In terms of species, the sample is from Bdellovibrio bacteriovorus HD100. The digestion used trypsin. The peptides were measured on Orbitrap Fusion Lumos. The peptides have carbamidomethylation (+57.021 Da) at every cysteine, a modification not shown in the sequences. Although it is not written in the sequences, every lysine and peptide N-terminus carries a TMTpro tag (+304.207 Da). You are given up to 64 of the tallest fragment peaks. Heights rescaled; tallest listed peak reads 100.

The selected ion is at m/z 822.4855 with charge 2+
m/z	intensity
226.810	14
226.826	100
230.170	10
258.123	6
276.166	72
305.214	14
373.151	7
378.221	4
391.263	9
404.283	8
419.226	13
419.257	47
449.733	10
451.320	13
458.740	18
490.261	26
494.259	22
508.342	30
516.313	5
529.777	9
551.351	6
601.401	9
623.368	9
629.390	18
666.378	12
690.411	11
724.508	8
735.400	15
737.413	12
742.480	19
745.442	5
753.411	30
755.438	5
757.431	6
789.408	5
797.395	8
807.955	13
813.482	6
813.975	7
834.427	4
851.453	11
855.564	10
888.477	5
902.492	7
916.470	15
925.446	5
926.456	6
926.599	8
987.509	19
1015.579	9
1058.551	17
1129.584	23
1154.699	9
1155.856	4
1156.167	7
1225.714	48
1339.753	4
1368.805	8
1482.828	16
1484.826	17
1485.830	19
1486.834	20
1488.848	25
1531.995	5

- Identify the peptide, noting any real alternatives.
  1. NPIILALDVDTR | 99%

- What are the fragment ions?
  y2 at 276.17; y11 at 1225.71; b1 at 419.26; y4 at 490.26; b4 at 742.48; b3 at 629.39; whole tag at 305.21; b5 at 855.56; a3 at 601.40; y9 at 1015.58; a1 at 391.26; b8 at 1154.70; b10 at 1368.81; b6 at 926.60; y8 at 902.49; p-NH3++ at 813.98; p-H2O++ at 813.48; y7 at 789.41; b2 at 516.31
Probable co-eluting peptide: VFDSYAAAWADLNNDGK (3+), giving y1 at 451.32; y2 at 508.34; b2 at 551.35; y3 at 623.37; b3 at 666.38; y4 at 737.41; b4 at 753.41; y5 at 851.45; b5 at 916.47; b6 at 987.51; b7 at 1058.55; b8 at 1129.58